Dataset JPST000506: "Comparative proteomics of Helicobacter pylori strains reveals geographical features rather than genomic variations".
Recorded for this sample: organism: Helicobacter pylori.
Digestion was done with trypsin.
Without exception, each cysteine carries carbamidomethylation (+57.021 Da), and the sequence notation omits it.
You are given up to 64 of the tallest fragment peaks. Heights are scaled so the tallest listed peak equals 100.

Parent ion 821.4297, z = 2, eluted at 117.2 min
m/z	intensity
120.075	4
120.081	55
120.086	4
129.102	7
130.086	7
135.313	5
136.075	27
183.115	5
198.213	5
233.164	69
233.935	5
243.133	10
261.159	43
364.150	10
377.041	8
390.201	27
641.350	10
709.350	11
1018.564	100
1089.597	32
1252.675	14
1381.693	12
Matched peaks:
709.350 → y6
1018.564 → y9
1089.597 → y10
1252.675 → y11
1381.693 → y12
261.159 → b2
390.201 → b3
129.102 → y1-18
130.086 → y1-17
233.164 → a2
243.133 → internal LE
364.150 → internal EYA
120.081 → Imm-F
136.075 → Imm-Y
Putative IDs:
* FLEYAPVITTSCLK [very likely, 90%]
Molecular formula: C76H120N16O22S | Calculated mass: 1640.8484 Da | Mass error: -2.2 ppm | Share of listed intensity explained: 90% | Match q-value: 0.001 | Protein: GTPase Der (der, O25505) | Protein's organism: Helicobacter pylori | Measured neutral mass: 1640.845 Da